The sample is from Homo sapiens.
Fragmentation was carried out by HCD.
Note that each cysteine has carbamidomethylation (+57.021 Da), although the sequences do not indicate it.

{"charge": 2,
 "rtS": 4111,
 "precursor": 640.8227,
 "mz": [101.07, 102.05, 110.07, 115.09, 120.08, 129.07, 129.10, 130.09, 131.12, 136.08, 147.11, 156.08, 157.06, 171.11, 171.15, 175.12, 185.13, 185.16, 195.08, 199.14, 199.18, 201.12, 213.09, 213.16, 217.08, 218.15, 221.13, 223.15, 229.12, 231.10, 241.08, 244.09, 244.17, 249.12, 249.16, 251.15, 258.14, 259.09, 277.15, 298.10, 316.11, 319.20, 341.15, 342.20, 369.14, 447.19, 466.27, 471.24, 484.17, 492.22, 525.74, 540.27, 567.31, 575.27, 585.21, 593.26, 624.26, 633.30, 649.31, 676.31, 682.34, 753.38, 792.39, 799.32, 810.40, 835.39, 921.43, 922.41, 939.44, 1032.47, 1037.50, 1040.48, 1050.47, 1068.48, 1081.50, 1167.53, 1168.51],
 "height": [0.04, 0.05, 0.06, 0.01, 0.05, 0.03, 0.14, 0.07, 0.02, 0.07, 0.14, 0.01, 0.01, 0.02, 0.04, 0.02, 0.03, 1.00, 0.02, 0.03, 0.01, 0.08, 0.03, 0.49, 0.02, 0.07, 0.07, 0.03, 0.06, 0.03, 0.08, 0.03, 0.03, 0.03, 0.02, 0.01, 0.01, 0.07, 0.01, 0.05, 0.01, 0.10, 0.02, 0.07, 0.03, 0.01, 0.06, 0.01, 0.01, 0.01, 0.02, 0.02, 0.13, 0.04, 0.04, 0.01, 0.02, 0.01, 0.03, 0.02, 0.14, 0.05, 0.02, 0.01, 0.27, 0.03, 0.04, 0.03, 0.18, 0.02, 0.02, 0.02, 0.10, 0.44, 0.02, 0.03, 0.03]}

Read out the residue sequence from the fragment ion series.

The precursor's neutral mass is 1279.631 Da, given m/z 640.8227 and charge 2+.

From a start of water plus a proton (19.018), the y ions read from the C-terminal end:
y1 147.11: +128.09 = K
y2 218.15: +71.04 = A
y3 319.20: +101.05 = T
y4 466.27: +147.07 = F
y5 567.31: +101.04 = T
y6 682.34: +115.03 = D
y7 753.38: +71.04 = A
y8 810.40: +57.02 = G
y9 939.44: +129.04 = E
y10 1068.48: +129.04 = E
From: last y ion; to: whole peptide (MH+); difference: 212.16 = a gap that could be L/I + V

b series, read from the N-terminus, beginning at a proton (1.007):
b2 213.16: +212.15 = a gap that could be L/I + V
b3 342.20: +129.04 = E
b4 471.24: +129.04 = E

The steps fix <gap 212.15>EEGADTFTAK, where a mass stands for residues that they leave open.

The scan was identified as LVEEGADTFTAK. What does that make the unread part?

LV weighs 212.152, for the gap of 212.15.
Calculated mass 1279.630 Da; observed 1279.631 Da.

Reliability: firm
Peaks accounted for:
101.07 GA-CO internal
102.05 imm. E
120.08 imm. F
129.07 GA internal
129.10 y1-H2O
130.09 y1-NH3
147.11 y1
185.16 a2
201.12 y2-NH3
213.16 b2
217.08 DT internal
218.15 y2
221.13 TF-CO internal
229.12 VE internal
231.10 EE-CO internal
241.08 EE-H2O internal
244.09 GAD internal
249.12 TF internal
259.09 EE internal
298.10 EEG-H2O internal
316.11 EEG internal
319.20 y3
342.20 b3
466.27 y4
471.24 b4
525.74 y10-H2O++
567.31 y5
682.34 y6
753.38 y7
792.39 y8-H2O
810.40 y8
921.43 y9-H2O
922.41 y9-NH3
939.44 y9
1050.47 y10-H2O
1068.48 y10